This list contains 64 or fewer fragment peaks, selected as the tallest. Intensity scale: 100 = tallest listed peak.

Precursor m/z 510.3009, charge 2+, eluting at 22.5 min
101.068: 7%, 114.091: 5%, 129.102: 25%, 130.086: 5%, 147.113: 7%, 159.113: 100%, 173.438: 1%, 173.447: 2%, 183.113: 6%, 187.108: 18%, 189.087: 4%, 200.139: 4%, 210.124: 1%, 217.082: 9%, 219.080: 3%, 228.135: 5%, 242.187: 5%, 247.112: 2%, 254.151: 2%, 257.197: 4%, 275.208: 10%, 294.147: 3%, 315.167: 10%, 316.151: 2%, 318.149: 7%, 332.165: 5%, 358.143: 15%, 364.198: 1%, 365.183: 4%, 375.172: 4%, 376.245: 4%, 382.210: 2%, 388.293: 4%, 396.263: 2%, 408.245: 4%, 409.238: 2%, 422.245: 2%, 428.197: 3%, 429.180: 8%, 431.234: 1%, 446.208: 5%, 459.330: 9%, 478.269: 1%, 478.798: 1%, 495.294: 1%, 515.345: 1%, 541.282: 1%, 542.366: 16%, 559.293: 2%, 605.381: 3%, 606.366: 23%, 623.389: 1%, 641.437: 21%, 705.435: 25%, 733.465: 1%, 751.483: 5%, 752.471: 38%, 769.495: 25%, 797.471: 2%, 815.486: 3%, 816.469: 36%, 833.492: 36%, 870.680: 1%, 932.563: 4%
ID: SVQVM[Oxidation]ALKK
Probability correct: 99%
Other possibilities: none close
Modified residues: oxidation on M5
Chemical formula: C44H82N12O13S
Matched intensity: 73%
Bonds covered: 8 of 8
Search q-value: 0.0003
Protein match: Transportin-3 (TNPO3, Q9Y5L0)
Protein's organism: Homo sapiens
Residues whose order the peaks leave open: none
Labelled peaks:
101.068: 7% unknown, 114.091: 5% unknown, 129.102: 25% y1-H2O, 130.086: 5% y1-NH3, 147.113: 7% y1, 159.113: 100% a2, 173.438: 1% unknown, 173.447: 2% unknown, 183.113: 6% unknown, 187.108: 18% b2, 189.087: 4% unknown, 200.139: 4% internal-VQ-CO, 210.124: 1% unknown, 217.082: 9% unknown, 219.080: 3% internal-M[Oxidation]A, 228.135: 5% internal-VQ, 242.187: 5% internal-LK, 247.112: 2% internal-VM[Oxidation], 254.151: 2% unknown, 257.197: 4% y2-H2O, 275.208: 10% y2, 294.147: 3% unknown, 315.167: 10% b3, 316.151: 2% unknown, 318.149: 7% internal-VM[Oxidation]A, 332.165: 5% internal-M[Oxidation]AL, 358.143: 15% unknown, 364.198: 1% unknown, 365.183: 4% unknown, 375.172: 4% internal-QVM[Oxidation], 376.245: 4% unknown, 382.210: 2% unknown, 388.293: 4% y3, 396.263: 2% unknown, 408.245: 4% unknown, 409.238: 2% unknown, 422.245: 2% unknown, 428.197: 3% unknown, 429.180: 8% unknown, 431.234: 1% internal-VM[Oxidation]AL, 446.208: 5% internal-QVM[Oxidation]A, 459.330: 9% y4, 478.269: 1% unknown, 478.798: 1% unknown, 495.294: 1% unknown, 515.345: 1% unknown, 541.282: 1% unknown, 542.366: 16% y5-CH4SO, 559.293: 2% unknown, 605.381: 3% unknown, 606.366: 23% y5, 623.389: 1% unknown, 641.437: 21% y6-CH4SO, 705.435: 25% y6, 733.465: 1% unknown, 751.483: 5% unknown, 752.471: 38% unknown, 769.495: 25% y7-CH4SO, 797.471: 2% unknown, 815.486: 3% unknown, 816.469: 36% y7-NH3, 833.492: 36% y7, 870.680: 1% unknown, 932.563: 4% y8

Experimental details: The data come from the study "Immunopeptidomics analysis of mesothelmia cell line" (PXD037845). The origin of the sample is Homo sapiens. No protease step here; the peptides were measured undigested. Measurements were performed with Orbitrap Fusion as the instrument.